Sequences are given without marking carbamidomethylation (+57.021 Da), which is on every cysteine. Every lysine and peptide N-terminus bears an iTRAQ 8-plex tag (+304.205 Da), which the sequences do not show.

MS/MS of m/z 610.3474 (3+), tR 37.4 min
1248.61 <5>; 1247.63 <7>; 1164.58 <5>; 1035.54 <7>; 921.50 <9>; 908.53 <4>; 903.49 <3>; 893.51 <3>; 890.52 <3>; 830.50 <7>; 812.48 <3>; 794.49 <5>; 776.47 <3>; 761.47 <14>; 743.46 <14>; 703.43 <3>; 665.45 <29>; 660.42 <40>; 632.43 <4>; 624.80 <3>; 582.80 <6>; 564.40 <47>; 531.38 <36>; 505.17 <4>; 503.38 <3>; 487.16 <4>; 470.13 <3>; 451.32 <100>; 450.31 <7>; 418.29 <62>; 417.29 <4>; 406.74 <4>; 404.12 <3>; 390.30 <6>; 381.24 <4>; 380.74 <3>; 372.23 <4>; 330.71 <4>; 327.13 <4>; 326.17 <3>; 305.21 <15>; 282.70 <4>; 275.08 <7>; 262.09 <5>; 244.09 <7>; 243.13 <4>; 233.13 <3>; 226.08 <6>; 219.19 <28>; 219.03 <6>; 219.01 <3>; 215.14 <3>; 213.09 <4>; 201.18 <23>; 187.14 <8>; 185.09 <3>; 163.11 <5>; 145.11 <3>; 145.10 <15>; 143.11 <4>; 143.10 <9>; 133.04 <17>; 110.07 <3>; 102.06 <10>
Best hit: ILETCNETIK (very strong)
Molecular formula: C65[13C]14H137N19[15N]2O25S; Theoretical neutral mass: 1828.0226 Da; Explained intensity: 74%; Observed mass: 1828.020 Da
Peak annotations:
451.32 y1
418.29 b1
564.40 y2
660.42 b3
531.38 b2
665.45 y3
133.04 immonium C(cam)
305.21 whole tag
743.46 b4-H2O
761.47 b4
102.06 immonium E
921.50 b5
187.14 internal TI-CO
244.09 internal NE
1035.54 b6
275.08 internal CN
1247.63 b8-H2O
390.30 a1
226.08 internal NE-H2O
1164.58 b7
1248.61 b8-NH3
794.49 y4
262.09 internal TC
908.53 y5
505.17 internal ETCN
632.43 a3
243.13 internal LE
282.70 y2²⁺
503.38 a2
903.49 b5-H2O
776.47 y4-H2O
404.12 internal CNE
893.51 a5
215.14 internal TI
890.52 y5-H2O

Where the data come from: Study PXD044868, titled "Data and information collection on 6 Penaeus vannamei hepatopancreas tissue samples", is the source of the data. Derived from Penaeus vannamei. Experimental condition: material: hepatopancreas; treatment: white spot syndrome virus infection; time: 12 h post infection. Proteolytic enzyme: trypsin. Source instrument: Q Exactive HF.